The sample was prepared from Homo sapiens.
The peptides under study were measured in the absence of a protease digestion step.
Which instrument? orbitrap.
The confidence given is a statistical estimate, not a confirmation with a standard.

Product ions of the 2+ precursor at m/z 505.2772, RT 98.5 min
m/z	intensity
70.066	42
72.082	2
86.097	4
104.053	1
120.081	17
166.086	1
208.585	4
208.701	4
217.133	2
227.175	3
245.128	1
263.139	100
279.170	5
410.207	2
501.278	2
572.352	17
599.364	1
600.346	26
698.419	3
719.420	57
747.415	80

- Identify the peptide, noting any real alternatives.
  SRLGSVFPF - secure

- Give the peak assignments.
  P immonium 70.066, V immonium 72.082, L/I immonium 86.097, F immonium 120.081, y(1)+ 166.086, y(2)-H2O+ 245.128, y(2)+ 263.139, y(3)+ 410.207, b(5)+ 501.278, a(6)+ 572.352, b(6)+ 600.346, a(7)+ 719.420, b(7)+ 747.415

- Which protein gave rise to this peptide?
  DnaJ homolog subfamily C member 3 (DNAJC3, Q13217), residues 9 to 17.

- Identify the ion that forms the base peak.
  Ion: y(2)+. m/z: 263.139. Corresponds to the last 2 residues (PF), charge 1+.

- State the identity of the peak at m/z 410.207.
  The signal at m/z 410.207 is annotated y(3)+: the last 3 residues (FPF), charge 1+.

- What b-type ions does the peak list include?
  b5, b6 and b7.